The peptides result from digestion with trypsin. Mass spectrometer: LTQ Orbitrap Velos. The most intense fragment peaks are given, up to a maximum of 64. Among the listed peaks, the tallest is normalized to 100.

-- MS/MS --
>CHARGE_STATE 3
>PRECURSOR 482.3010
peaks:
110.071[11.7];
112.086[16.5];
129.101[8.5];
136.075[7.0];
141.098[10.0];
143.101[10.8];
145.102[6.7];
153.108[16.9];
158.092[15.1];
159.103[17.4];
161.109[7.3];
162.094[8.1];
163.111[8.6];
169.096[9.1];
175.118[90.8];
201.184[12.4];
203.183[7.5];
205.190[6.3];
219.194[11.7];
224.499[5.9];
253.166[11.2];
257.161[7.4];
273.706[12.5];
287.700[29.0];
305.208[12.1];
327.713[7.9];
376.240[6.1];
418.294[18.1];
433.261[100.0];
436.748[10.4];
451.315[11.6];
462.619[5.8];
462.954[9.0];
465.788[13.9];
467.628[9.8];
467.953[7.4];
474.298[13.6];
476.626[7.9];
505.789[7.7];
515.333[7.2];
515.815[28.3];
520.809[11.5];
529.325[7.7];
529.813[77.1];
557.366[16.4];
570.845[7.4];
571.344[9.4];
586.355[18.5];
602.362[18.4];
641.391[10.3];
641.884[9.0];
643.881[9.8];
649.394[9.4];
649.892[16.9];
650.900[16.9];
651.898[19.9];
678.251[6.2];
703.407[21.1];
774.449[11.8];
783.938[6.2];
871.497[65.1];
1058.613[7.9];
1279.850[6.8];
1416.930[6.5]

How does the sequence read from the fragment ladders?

Precursor neutral mass is 1443.881 Da (m/z 482.3010, charge state 3+).

From a start of water plus a proton (19.018), the y ions read from the C-terminal end:
y1 175.118: +156.100 = R
y? 515.333: +340.215 = a gap, left open
y? 602.362: +87.029 = S
y? 703.407: +101.045 = T
y? 774.449: +71.042 = A
y? 871.497: +97.048 = P
What is left from the last y ion to MH+: 573.39 = a gap that could be L/I + R, after taking off the terminal +304.21

For the b series, read from the N-terminus and start from a proton (1.007):
b1 418.294: +417.287 = L/I with the terminal +304.21
b? 1058.613: +640.319 = a gap, left open
The last b ion falls 368.26 short of MH+ minus water, which corresponds to a gap, left open

Between the cleavages of b 418.294 and y 871.497, by the precursor mass: 156.10 = R
Between the cleavages of b 1058.613 and y 515.333, by the precursor mass: 128.05 = Q
Between the cleavages of b 1058.613 and y 175.118, by the precursor mass: 212.16 = a gap that could be L/I + V

Putting the steps together: [iTRAQ8plex]-LRPATSQ(212.16 Da)R. This is not a full sequence. Read L as L or I.

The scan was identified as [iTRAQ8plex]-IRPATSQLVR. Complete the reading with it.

212.16: LV, 212.152 by calculation
The peptide's calculated mass is 1443.883 Da.

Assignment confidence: 99%
Peak labels: y1 = 175.12, y4 = 515.33, y5 = 602.36, y6 = 703.41, y7 = 774.45, y8 = 871.50, b1 = 418.29, b2^2 = 287.70, b6^2 = 465.79, b7 = 1058.61, b7^2 = 529.81, b8^2 = 586.36, y1-NH3 = 158.09, y2-NH3 = 257.16, y9-NH3^2 = 505.79, b2-NH3 = 557.37, b3-NH3^2 = 327.71, b7-H2O^2 = 520.81, prec-NH3^3 = 476.63, int(PA) = 169.10, R-NH3 immonium = 112.09